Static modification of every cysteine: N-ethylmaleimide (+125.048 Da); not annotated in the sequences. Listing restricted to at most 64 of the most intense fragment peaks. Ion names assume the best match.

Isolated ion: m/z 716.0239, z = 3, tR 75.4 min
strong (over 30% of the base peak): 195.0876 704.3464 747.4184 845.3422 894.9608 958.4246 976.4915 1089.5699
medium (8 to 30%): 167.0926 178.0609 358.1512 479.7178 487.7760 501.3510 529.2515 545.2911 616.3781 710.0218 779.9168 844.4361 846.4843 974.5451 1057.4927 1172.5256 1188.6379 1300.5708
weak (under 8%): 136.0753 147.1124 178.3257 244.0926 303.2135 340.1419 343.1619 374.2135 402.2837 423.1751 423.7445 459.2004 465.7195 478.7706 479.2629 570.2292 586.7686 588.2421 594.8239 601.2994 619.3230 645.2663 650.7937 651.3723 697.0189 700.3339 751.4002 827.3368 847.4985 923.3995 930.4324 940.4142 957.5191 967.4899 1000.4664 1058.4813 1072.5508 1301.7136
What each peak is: 136.08: imm. Y, 147.11: y1, 167.09: a2, 195.09: b2, 244.09: int DQ, 303.21: y2, 340.14: b3-18, 343.16: int VDQ, 358.15: b3, 374.21: y6^2, 402.28: y3, 423.18: b8^2, 423.74: y7^2, 459.20: b4, 478.77: y8-18^2, 479.26: y8-17^2, 479.72: b9^2, 487.78: y8^2, 501.35: y4, 529.25: b10^2, 545.29: y9^2, 570.23: b5-18, 586.77: b11^2, 588.24: b5, 594.82: y10^2, 616.38: y5, 645.27: b6, 650.79: b12^2, 651.37: y11^2, 697.02: y18^3, 700.33: b13^2, 710.02: prec-18^3, 747.42: y6, 751.40: y13^2, 779.92: y14^2, 827.34: b8-18, 844.44: y15^2, 845.34: b8, 846.48: y7, 894.96: y16^2, 930.43: a9, 940.41: b9-18, 957.52: y8-17, 958.42: b9, 967.49: y17-18^2, 974.55: y8, 976.49: y17^2, 1057.49: b10, 1072.55: y9-17, 1089.57: y9, 1172.53: b11, 1188.64: y10, 1300.57: b12, 1301.71: y11
Top candidate: GHYTEGAELVDQVMDVVRK
Conf.: confident, 99%
Competing matches: none close
Modifications: none; Molecular formula: C92H148N26O31S; Error: -1.2 ppm; Share of listed intensity explained: 90%; Observed mass: 2145.050 Da

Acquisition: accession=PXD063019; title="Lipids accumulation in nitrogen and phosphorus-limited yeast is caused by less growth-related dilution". The study covers Yarrowia lipolytica and Rhodotorula toruloides. Sample details: strain: IFO0880; material: cells; method: label-free data-dependent acquisition, Orbitrap Fusion Lumos. Cleavage enzyme: trypsin. Fragmented using HCD.